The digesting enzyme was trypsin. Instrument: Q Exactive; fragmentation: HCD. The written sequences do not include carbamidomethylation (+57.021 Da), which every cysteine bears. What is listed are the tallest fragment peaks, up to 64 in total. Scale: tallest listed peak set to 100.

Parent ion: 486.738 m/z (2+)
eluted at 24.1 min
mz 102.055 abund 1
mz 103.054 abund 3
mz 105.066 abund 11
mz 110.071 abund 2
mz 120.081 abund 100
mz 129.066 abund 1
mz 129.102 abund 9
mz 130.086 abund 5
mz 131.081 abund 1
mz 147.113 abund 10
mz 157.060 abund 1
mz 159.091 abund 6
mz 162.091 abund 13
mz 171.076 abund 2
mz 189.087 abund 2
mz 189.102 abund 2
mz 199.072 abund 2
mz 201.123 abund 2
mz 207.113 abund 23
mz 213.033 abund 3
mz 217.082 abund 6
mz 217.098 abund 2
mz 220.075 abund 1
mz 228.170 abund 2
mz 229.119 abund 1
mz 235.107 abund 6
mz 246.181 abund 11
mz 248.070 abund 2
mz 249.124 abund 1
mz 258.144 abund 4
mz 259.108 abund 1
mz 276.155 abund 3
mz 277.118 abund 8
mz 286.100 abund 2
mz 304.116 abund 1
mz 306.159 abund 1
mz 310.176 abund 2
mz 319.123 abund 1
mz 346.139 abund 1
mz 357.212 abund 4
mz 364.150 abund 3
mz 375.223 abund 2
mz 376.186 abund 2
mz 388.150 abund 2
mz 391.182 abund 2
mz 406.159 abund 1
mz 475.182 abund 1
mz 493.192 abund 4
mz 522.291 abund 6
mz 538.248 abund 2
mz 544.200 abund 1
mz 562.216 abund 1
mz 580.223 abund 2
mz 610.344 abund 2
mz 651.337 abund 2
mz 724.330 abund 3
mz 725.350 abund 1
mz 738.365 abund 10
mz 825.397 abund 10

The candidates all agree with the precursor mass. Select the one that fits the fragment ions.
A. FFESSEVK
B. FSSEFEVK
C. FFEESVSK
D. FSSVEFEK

B, peptide FSSEFEVK. Matches among the b and y ions: 4 for A, 8 for B, 2 for C and 6 for D.

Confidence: secure
Annotation:
imm. F 120.081
a2 207.113
y2 246.181
y6 738.365
y7 825.397
y1 147.113
y1-H2O 129.102
int(EF) 277.118
y4 522.291
b2 235.107
int(SE) 217.082
y1-NH3 130.086
y3-H2O 357.212
int(SEFE) 493.192
int(SEF) 364.150
b2-H2O 217.098
int(SE-CO) 189.087
y5 651.337
int(FEV) 376.186
int(EV-CO) 201.123
y3 375.223
y2-H2O 228.170
int(EFE-H2O) 388.150
int(SE-H2O) 199.072
int(EF-CO) 249.124
int(SEF-H2O) 346.139
int(EFE) 406.159
imm. E 102.055
int(EF-H2O) 259.108
int(EV) 229.119
int(SSE) 304.116